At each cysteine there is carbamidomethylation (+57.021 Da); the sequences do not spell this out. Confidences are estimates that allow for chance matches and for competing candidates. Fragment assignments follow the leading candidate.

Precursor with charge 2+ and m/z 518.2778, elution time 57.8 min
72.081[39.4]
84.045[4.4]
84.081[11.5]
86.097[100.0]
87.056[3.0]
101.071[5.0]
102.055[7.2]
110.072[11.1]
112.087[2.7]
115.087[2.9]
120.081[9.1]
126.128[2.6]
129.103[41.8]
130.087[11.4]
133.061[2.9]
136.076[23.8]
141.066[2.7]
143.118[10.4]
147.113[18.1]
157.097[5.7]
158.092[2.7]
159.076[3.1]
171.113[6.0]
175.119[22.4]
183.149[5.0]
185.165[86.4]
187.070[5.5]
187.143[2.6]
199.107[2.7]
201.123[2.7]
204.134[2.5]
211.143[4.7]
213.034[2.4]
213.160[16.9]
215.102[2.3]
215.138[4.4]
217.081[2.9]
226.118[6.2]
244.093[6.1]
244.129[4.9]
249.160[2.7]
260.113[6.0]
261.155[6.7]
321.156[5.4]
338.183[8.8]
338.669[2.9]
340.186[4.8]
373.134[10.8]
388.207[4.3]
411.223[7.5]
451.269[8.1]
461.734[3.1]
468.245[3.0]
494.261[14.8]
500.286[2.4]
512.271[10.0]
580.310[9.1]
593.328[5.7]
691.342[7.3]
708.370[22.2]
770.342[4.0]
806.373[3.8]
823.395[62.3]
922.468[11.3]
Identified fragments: 86.097: immonium L/I; 185.165: a2; 823.395: y6; 72.081: immonium V; 136.076: immonium Y; 175.119: y1; 708.370: y5; 213.160: b2; 922.468: y7; 373.134: int. DQE; 580.310: y4; 338.183: y2; 451.269: y3; 691.342: y5-NH3; 102.055: immonium E; 244.093: int. DQ; 321.156: y2-NH3; 101.071: immonium Q; 84.045: immonium E-H2O; 806.373: y6-NH3; 461.734: y7++; 158.092: y1-NH3; 112.087: immonium R-NH3; 215.102: int. VD
Interpretation: LVDQEIYR
Match confidence: 99%
Modifications: none
Calculated mass: 1034.5397 Da
Precursor error: +1.3 ppm
Share of listed intensity explained: 64%
Cleavages seen: 7 of 7
Protein: Calpain clp-4 (clp-4, Q8IAA9)
Residues: 7-14
Organism: Caenorhabditis elegans
Neutral mass: 1034.541 Da

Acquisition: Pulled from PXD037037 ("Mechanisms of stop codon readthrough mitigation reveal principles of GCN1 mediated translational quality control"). Species in the dataset: Caenorhabditis elegans and Homo sapiens. The enzyme used for digestion was trypsin. The mass spectrometer used was Q Exactive HF, with HCD as the fragmentation method.